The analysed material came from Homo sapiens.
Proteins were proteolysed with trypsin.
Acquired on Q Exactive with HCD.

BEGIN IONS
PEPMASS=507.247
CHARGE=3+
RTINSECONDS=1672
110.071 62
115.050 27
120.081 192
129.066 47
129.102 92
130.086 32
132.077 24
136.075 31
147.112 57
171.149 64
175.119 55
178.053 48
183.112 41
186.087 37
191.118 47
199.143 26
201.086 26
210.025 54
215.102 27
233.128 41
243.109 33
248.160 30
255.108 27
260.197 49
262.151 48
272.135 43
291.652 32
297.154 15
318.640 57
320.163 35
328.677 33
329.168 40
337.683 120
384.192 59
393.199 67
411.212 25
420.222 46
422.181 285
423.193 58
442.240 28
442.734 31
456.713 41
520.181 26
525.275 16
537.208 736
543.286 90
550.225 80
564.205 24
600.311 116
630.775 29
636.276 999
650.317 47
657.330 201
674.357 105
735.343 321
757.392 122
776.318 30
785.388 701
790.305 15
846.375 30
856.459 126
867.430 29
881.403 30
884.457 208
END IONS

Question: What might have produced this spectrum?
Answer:
- DRIGTGGQVVDC[+57.0215]SR: 0.99

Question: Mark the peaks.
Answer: int. GG = 115.050; int. VV-CO = 171.149; y1 = 175.119; int. GQ = 186.087; int. VV = 199.143; int. VD = 215.102; int. GGQ = 243.109; b2-NH3 = 255.108; y2 = 262.151; b2 = 272.135; b6-H2O(2+) = 291.652; y5(2+) = 318.640; b7-H2O(2+) = 320.163; b7(2+) = 329.168; b8-H2O(2+) = 384.192; b8(2+) = 393.199; y3 = 422.181; b4 = 442.240; b9(2+) = 442.734; y4-NH3 = 520.181; b5-H2O = 525.275; y4 = 537.208; b5 = 543.286; b6 = 600.311; y5 = 636.276; b7 = 657.330; y6 = 735.343; a8 = 757.392; b8 = 785.388; y7-NH3 = 846.375; a9 = 856.459; b9-NH3 = 867.430; b9 = 884.457

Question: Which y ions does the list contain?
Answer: y1, y2, y3, y4, y5 and y6.

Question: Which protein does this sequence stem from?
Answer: E3 ubiquitin-protein ligase SMURF2 (SMURF2, Q9HAU4), residues 140 to 153.

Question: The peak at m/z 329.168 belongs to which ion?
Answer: Ion: b7(2+). m/z: 329.168. Corresponds to the first 7 residues (DRIGTGG), charge 2+.